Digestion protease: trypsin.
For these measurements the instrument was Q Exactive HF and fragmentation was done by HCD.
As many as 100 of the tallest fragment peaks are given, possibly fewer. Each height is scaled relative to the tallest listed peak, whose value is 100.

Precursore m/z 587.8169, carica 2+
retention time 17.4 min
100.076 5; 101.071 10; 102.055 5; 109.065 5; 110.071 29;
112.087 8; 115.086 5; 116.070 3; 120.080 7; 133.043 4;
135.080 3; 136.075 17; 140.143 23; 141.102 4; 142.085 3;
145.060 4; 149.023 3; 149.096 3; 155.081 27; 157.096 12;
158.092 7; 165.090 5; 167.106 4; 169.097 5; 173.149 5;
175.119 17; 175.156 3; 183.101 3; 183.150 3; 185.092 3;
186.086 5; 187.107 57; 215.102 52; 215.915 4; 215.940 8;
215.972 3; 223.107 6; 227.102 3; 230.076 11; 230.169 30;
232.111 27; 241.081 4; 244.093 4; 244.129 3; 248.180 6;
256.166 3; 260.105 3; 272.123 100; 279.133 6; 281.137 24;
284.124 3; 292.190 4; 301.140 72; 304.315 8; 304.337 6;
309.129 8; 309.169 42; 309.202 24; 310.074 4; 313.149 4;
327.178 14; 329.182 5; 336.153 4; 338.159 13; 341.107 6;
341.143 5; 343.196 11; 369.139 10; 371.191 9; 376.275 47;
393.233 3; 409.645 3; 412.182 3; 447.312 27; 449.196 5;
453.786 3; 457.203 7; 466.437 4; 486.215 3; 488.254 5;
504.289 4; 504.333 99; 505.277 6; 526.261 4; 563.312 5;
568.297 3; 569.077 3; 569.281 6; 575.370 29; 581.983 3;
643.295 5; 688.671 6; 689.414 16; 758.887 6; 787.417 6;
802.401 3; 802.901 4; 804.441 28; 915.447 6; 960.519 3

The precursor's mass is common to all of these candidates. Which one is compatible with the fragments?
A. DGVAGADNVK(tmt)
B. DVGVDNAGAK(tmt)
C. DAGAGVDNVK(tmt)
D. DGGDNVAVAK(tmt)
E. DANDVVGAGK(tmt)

Candidate B. Tally of matched b and y ions: 2 for A, 10 for B, 2 for C, 3 for D and 2 for E.

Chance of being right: 99%
Assignments:
b3	272.123
y3	504.333
a2	187.107
b2	215.102
y1	376.275
cleaved tag	230.169
y4	575.370
y6	804.441
y2	447.312
y5	689.414
a4	343.196
b4	371.191
y6-17	787.417
int. VGV	256.166
b5	486.215
a3	244.129